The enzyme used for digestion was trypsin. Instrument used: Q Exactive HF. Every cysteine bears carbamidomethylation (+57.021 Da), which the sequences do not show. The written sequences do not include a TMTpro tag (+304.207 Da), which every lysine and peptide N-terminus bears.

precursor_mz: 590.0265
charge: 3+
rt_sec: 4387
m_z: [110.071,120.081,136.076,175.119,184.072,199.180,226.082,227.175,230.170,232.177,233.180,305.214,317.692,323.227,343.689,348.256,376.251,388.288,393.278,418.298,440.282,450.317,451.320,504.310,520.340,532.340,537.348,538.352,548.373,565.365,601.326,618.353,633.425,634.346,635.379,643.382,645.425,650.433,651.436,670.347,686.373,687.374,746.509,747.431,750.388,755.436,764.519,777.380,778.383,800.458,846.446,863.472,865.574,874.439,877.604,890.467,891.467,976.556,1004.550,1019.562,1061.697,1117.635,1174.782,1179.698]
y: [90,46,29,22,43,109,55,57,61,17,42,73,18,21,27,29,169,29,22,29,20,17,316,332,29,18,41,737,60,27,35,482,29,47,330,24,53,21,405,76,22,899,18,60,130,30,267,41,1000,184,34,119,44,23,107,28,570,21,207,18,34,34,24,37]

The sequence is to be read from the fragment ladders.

The neutral mass of the precursor (m/z 590.0265, 3+) is 1767.058 Da.

For the y series, read from the C-terminus and start from water plus a proton (19.018):
y1 451.320: +432.302 = K(+304.21)
y2 538.352: +87.032 = S
y3 651.436: +113.084 = L/I
y4 764.519: +113.083 = L/I
y5 877.604: +113.085 = L/I
From the end of the y ladder to the whole peptide (MH+): 890.46 = an unassigned stretch

Start at 1.007 (a proton) and follow the b series from the N-terminus:
b1 376.251: +375.244 = A with the terminal +304.21
b2 504.310: +128.059 = Q
b3 618.353: +114.043 = N
b4 778.383: +160.030 = C(+57.02)
b5 891.467: +113.084 = L/I
b6 1004.550: +113.083 = L/I
b7 1117.635: +113.085 = L/I
Mass difference, last b ion to MH+ minus H2O: 632.42 = an unassigned stretch

AQNCIILLSK matches; calculated mass 1767.057 Da. The masses do not tell L from I, so that choice is not read from the ladders.

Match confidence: high
Ion assignments:
  199.18 int. II-CO
  227.18 int. II
  305.21 tag ion
  348.26 a1
  376.25 b1
  451.32 y1
  504.31 b2
  520.34 y2-H2O
  538.35 y2
  601.33 b3-NH3
  618.35 b3
  633.43 y3-H2O
  651.44 y3
  746.51 y4-H2O
  750.39 a4
  764.52 y4
  778.38 b4
  863.47 a5
  874.44 b5-NH3
  877.60 y5
  891.47 b5
  976.56 a6
  1004.55 b6
  1117.64 b7